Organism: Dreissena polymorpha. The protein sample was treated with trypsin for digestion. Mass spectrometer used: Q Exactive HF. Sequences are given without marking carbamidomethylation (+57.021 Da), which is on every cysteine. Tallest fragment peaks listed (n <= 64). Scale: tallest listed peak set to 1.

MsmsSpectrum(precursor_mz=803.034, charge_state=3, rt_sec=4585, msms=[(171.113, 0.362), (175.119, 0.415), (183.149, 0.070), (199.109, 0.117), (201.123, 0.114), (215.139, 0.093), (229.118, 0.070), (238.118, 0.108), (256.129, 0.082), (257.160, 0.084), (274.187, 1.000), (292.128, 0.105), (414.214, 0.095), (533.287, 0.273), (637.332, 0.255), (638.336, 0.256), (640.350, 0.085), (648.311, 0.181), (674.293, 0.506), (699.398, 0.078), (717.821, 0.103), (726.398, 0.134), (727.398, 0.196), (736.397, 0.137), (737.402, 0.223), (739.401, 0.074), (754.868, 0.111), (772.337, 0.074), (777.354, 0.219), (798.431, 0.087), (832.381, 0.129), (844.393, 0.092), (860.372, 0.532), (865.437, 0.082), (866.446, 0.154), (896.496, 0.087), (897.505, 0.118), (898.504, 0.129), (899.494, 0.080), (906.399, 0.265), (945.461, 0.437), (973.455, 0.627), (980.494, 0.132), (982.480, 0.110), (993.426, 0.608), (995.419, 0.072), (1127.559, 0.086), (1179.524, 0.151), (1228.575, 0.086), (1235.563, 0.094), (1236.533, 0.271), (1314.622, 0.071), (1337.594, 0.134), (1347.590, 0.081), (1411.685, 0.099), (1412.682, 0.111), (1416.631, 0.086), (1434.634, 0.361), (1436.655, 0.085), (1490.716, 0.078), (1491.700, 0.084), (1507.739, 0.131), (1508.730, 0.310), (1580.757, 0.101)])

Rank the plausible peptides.
DRCLEWLPTGWSEEDCVVR
Certainty: high

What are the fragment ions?
y2 274.187 | b7 973.455 | y8 993.426 | b6 860.372 | b5 674.293 | a7 945.461 | y1 175.119 | internal-PT-28 171.113 | y12 1434.634 | y4 533.287 | y10 1236.533 | y7 906.399 | y6 777.354 | y5 648.311 | a6 832.381 | internal-PT 199.109 | internal-PTG-18 238.118 | y12^2+ 717.821 | y12-18 1416.631 | b10 1228.575 | y2-17 257.160 | internal-PTG 256.129

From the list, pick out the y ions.
y1, y2, y4, y5, y6, y7, y8, y10 and y12.

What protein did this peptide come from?
C-type lectin domain-containing protein (DPMN_120868, A0A9D4GPR0), residues 190 to 208.